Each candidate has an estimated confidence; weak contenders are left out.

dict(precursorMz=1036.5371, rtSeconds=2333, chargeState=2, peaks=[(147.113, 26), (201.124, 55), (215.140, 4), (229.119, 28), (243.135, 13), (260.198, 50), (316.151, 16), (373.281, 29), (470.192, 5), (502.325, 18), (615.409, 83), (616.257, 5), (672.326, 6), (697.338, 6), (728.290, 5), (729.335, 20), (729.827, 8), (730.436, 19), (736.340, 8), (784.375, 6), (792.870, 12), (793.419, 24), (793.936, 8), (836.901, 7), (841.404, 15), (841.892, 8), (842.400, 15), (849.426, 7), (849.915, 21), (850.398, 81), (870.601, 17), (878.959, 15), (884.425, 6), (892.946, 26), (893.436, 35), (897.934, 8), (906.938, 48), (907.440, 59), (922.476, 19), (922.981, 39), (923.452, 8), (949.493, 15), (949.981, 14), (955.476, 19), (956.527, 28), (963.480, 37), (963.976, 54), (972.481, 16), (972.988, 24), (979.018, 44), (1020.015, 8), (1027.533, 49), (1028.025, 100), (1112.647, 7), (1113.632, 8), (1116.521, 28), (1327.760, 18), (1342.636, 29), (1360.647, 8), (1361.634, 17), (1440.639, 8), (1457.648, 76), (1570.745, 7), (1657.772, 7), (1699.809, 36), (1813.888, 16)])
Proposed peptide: DLSGNEESKRPEN[Deamidated]LEILK, 99%
Formula: C87H146N24O34; Monoisotopic mass: 2071.0433 Da; Precursor mass error: +7.9 ppm; Organism: Dictyostelium discoideum; Measured neutral mass: 2071.060 Da
Fragment assignments: 147.113 y1, 260.198 y2, 373.281 y3, 502.325 y4, 615.409 y5, 730.436 y6, 956.527 y8, 1112.647 y9, 1327.760 y11, 793.419 y13++, 878.959 y15++, 922.476 y16++, 979.018 y17++, 229.119 b2, 316.151 b3, 616.257 b6, 1116.521 b10, 1342.636 b12, 1457.648 b13, 729.335 b13++, 1570.745 b14, 850.398 b15++, 906.938 b16++, 963.480 b17++, 470.192 b5-NH3, 1440.639 b13-NH3, 841.892 b15-NH3++, 897.934 b16-H2O++, 201.124 a2, 1027.533 precursor-H2O++, 1028.025 precursor-NH3++, 215.140 int LE-CO, 243.135 int LE, 697.338 int PEN[Deamidated]LEI, 842.400 b15-NH3++ 13C, 907.440 b16++ 13C, 922.981 y16++ 13C, 963.976 b17++ 13C

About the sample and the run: Species: Dictyostelium discoideum. Protein cleavage by trypsin. Acquisition: HCD on Q Exactive.